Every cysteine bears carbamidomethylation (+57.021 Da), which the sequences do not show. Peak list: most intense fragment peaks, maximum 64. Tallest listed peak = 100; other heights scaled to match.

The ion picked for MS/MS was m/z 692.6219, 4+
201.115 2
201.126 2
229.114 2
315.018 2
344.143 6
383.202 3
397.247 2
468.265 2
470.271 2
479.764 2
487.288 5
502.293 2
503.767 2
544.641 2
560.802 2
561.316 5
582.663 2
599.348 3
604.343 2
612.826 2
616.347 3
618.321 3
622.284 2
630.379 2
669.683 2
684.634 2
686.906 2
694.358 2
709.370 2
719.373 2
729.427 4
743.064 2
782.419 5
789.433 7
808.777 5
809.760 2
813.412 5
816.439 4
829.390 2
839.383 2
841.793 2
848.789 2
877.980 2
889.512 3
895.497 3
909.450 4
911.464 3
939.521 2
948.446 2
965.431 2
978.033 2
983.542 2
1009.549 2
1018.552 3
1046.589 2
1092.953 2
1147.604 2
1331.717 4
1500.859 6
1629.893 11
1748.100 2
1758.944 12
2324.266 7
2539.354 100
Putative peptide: DIDVVRDPVEEELLKEVEVIEATK
Confidence: probable, 90%
Modified residues: none
Formula: C121H203N29O44
Mass error: +1.7 ppm
Explained intensity: 56%
Backbone bonds with an ion: 8 of 23
Taxon: Mus musculus
Neutral mass: 2766.458 Da
Order not shown by the fragments: D1-I2, V4-D7, P8-V9, E12-V17, E18-V19, I20-K24
Assigned peaks:
* 201.126 = a2
* 344.143 = b3
* 470.271 = int. DVVR
* 561.316 = y5
* 789.433 = y7
* 808.777 = y21 3+
* 813.412 = b7
* 978.033 = y17 2+
* 1009.549 = b9
* 1500.859 = y13
* 1629.893 = y14
* 1758.944 = y15
* 2539.354 = y22

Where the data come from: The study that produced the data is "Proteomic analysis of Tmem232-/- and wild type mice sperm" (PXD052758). In terms of species, the sample is from Mus musculus. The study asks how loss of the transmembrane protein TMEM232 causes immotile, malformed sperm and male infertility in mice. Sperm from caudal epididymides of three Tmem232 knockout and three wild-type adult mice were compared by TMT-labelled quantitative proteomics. Conditions of this sample: material: sperm from caudal epididymis; time: 8 weeks old; multiplexed genotypes: Tmem232 knockout and wild type. Cleaved with trypsin. Source instrument: timsTOF Pro. Note that fragments of known charge are reported as if singly charged.